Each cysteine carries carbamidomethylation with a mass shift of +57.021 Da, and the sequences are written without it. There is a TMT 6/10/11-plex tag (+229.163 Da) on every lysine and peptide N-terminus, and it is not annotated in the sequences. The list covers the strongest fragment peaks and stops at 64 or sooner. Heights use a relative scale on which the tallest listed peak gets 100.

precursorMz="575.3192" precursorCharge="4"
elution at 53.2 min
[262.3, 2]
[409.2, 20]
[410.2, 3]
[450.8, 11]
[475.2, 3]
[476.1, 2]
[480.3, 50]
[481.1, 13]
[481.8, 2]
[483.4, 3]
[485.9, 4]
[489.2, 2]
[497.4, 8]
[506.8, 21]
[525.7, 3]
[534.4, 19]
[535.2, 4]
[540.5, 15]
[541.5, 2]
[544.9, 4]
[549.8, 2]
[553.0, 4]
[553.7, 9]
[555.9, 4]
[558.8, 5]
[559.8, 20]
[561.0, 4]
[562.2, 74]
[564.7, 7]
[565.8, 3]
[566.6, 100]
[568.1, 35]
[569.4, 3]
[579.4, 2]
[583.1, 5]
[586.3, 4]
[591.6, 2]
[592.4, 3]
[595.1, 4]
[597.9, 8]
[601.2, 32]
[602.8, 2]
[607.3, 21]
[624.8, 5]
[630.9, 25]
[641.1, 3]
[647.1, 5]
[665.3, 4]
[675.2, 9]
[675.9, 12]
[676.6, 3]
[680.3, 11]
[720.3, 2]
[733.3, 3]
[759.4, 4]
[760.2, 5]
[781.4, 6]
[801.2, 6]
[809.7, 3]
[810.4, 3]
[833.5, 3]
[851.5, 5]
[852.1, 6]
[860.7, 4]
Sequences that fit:
* LLYTLHGHQGPATTVAFSR (99%)
Modified residues: only the fixed ones
Elemental formula: C102[13C]4H165N28[15N]O28
Theoretical neutral mass: 2297.2483 Da
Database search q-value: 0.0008
Observed mass: 2297.248 Da
Annotation: 409.2 y3; 410.2 y3+i; 450.8 b10^3; 475.2 y9^2; 480.3 y4; 481.1 y4+i; 506.8 b12^3; 540.5 b13^3; 568.1 y11^2; 579.4 y5; 607.3 b15^3; 630.9 b16^3; 675.9 b10^2; 680.3 y6; 733.3 y14^2; 759.4 b12^2; 781.4 y7; 833.5 b5

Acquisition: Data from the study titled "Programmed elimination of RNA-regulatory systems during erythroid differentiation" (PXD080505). Organisms in this study: Homo sapiens and Mus musculus. Experimental condition: material: sorted blood reticulocytes; method: TMT multiplexed, SPS-MS3 with FAIMS; fraction: BPRP fraction 09. Enzyme: trypsin. Frag. method: CID. Fragment tolerance: 0.5 m/z.